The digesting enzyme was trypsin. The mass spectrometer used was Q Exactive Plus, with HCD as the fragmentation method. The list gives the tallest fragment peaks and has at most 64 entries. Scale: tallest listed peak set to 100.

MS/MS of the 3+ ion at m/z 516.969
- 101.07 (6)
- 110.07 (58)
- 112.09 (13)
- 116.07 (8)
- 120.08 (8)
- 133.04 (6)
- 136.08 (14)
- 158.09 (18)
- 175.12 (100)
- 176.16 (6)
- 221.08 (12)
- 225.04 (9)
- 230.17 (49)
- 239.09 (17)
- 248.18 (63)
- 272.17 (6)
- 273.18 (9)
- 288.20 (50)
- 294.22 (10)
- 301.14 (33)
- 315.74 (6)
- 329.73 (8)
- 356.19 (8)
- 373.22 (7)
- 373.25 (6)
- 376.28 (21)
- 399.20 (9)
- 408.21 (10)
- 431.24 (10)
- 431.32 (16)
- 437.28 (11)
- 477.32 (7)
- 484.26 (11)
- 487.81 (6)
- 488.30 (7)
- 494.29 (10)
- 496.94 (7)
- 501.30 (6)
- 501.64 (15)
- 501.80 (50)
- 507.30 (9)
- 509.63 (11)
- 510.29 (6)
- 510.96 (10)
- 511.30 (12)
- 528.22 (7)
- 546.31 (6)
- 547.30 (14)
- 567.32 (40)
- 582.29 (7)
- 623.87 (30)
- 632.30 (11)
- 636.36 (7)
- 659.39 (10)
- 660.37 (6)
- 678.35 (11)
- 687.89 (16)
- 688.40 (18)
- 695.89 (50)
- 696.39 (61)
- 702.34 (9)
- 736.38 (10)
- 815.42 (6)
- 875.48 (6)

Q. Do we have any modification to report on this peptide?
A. Yes. On the peptide: a TMT 6/10/11-plex tag on the N-terminus and a TMT 6/10/11-plex tag on K1.

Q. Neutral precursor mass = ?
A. 1547.885 Da, i.e. (m/z − 1.00728) × 3.

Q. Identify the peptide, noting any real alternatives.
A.
1. (tmt)-K(tmt)ASQEMLQR (99%)

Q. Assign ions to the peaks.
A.
101.07	Imm-Q
112.09	Imm-R-NH3
158.09	y1-NH3
175.12	y1
230.17	tag ion
294.22	b1++
329.73	b2++
373.25	b3++
437.28	b4++
501.80	b5++
510.96	p-H2O+++
511.30	p-NH3+++
547.30	y4
567.32	b6++
623.87	b7++
687.89	b8++
688.40	b8++ isotope

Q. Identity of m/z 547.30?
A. The ion y4 accounts for m/z 547.30: the last 4 residues (MLQR), charge 1+.

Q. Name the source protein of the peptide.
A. DNA 3'-5' helicase (DQK91_10835, A0A6P1ZFX8), residues 63 to 71.